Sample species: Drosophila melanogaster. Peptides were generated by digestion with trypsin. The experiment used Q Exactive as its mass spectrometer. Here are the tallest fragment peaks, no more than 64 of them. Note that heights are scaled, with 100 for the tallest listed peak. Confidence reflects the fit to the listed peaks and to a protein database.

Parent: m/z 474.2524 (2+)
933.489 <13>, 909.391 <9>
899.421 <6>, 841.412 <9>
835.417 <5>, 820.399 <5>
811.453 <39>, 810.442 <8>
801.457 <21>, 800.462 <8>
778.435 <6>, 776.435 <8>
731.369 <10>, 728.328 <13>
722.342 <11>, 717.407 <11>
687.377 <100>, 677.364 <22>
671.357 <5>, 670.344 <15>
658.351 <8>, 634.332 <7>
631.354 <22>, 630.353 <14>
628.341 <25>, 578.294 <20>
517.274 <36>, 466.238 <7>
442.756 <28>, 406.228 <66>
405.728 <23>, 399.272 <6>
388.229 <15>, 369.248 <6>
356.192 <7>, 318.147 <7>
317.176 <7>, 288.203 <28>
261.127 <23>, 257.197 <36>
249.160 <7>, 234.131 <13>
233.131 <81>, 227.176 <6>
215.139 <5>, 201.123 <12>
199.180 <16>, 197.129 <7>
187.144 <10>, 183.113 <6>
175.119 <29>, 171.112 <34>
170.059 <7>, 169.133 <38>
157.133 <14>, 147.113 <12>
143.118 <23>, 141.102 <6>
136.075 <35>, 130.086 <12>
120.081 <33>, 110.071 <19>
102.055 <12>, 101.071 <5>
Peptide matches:
1. M[Oxidation]LGIENVR (prob. 99%)
Modified residues: oxidation on M1
Molecular formula: C39H70N12O13S
Precursor error: -0.4 ppm
Intensity explained: 30%
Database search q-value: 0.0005
Peak labels:
933.489 <13> (?), 909.391 <9> (?)
899.421 <6> (?), 841.412 <9> (?)
835.417 <5> (?), 820.399 <5> (?)
811.453 <39> (?), 810.442 <8> (?)
801.457 <21> (?), 800.462 <8> (y7)
778.435 <6> (?), 776.435 <8> (?)
731.369 <10> (?), 728.328 <13> (?)
722.342 <11> (?), 717.407 <11> (?)
687.377 <100> (y6), 677.364 <22> (?)
671.357 <5> (?), 670.344 <15> (y6-NH3)
658.351 <8> (?), 634.332 <7> (?)
631.354 <22> (?), 630.353 <14> (y5)
628.341 <25> (?), 578.294 <20> (?)
517.274 <36> (y4), 466.238 <7> (?)
442.756 <28> (?), 406.228 <66> (?)
405.728 <23> (?), 399.272 <6> (?)
388.229 <15> (y3), 369.248 <6> (?)
356.192 <7> (?), 318.147 <7> (b3)
317.176 <7> (?), 288.203 <28> (?)
261.127 <23> (b2), 257.197 <36> (?)
249.160 <7> (?), 234.131 <13> (?)
233.131 <81> (a2), 227.176 <6> (?)
215.139 <5> (?), 201.123 <12> (?)
199.180 <16> (?), 197.129 <7> (b2-CH4SO)
187.144 <10> (?), 183.113 <6> (?)
175.119 <29> (y1), 171.112 <34> (?)
170.059 <7> (?), 169.133 <38> (?)
157.133 <14> (?), 147.113 <12> (?)
143.118 <23> (?), 141.102 <6> (?)
136.075 <35> (?), 130.086 <12> (?)
120.081 <33> (?), 110.071 <19> (?)
102.055 <12> (immonium E), 101.071 <5> (?)
Likely co-fragmented peptide: VAVVSLAC[Carbamidomethyl]K (2+), giving 147.113 y1 | 171.112 b2 | 369.248 b4 | 578.294 y5 | 677.364 y6 | 776.435 y7